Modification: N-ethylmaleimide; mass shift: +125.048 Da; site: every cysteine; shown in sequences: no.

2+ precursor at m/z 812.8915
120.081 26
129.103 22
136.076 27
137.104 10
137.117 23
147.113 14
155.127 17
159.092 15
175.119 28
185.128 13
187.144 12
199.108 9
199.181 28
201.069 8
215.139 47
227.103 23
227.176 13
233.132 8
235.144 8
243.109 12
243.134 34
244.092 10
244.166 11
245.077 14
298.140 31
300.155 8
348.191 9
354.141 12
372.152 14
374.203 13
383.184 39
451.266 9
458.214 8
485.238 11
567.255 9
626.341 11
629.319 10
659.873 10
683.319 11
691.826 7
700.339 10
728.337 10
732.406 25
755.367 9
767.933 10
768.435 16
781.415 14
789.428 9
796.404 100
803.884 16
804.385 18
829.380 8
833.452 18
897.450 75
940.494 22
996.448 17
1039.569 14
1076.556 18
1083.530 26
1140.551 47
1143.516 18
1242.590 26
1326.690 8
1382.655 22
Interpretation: IEGGQGWTPTM[+15.9949]YIR (99%)
Molecular formula: C72H109N19O22S
Mass error: -1.9 ppm
Intensity explained: 53%
Backbone bonds with an ion: 8 of 13
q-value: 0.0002
Neutral mass: 1623.768 Da
Marked peaks:
Y immonium	136.076
W immonium	159.092
y1	175.119
int. TP	199.108
a2	215.139
int. GGQ	243.109
b2	243.134
int. EGG	244.092
b3	300.155
int. EGGQ	372.152
y3	451.266
b5	485.238
y12-NH3²⁺	683.319
y12²⁺	691.826
a7	700.339
b7	728.337
y6-CH4SO	732.406
y6	796.404
precursor-H2O²⁺	803.884
precursor-NH3²⁺	804.385
b8	829.380
y7-CH4SO	833.452
y7	897.450
y9-CH4SO	1076.556
y8	1083.530
y9	1140.551
y12	1382.655

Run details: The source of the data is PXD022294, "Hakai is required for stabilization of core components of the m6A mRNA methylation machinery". The sample under study is from Drosophila melanogaster. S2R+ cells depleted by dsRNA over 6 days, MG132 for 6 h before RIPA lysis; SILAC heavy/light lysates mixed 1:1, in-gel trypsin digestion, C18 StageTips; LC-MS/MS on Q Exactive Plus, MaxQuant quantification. Conditions of this sample: strain: S2R+; material: cells; silac mix: Hakai knockdown (heavy) vs lacZ control knockdown (light), forward. The protease used was trypsin. These are HCD spectra acquired on Q Exactive Plus.